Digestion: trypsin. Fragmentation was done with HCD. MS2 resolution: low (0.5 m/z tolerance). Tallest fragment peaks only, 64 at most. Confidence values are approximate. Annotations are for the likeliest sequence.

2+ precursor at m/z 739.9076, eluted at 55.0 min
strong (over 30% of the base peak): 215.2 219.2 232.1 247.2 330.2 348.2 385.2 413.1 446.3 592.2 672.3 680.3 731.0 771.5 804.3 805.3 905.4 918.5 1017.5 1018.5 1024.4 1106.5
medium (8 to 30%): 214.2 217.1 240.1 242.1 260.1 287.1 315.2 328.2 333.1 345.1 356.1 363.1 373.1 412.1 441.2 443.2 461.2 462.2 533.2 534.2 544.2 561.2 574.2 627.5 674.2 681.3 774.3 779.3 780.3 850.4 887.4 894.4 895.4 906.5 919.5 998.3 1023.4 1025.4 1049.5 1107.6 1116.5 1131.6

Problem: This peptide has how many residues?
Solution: Its length is 13 residues.

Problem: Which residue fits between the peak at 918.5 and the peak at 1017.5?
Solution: The spacing comes out at 99.0. That corresponds to valine (V), residue mass 99.1.

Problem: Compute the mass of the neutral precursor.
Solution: Evaluating 2 × (m/z − 1.00728) gives 1477.801 Da.

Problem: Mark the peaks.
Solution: 217.1 b2-H2O | 345.1 b3-H2O | 363.1 b3 | 446.3 y4 | 533.2 a5 | 544.2 b5-NH3 or y5-NH3 | 561.2 y5 or b5 | 674.2 y6 or b6 | 731.0 parent-H2O++ | 805.3 y7 or b7 | 918.5 y8 | 919.5 y8 M+1 | 1017.5 y9 | 1116.5 y10

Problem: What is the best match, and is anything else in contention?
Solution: FSQVVLMIDGITR (prob. 99%)

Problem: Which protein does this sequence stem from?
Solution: ESX secretion system protein YukB (yukB, C0SPA7), residues 1378 to 1390.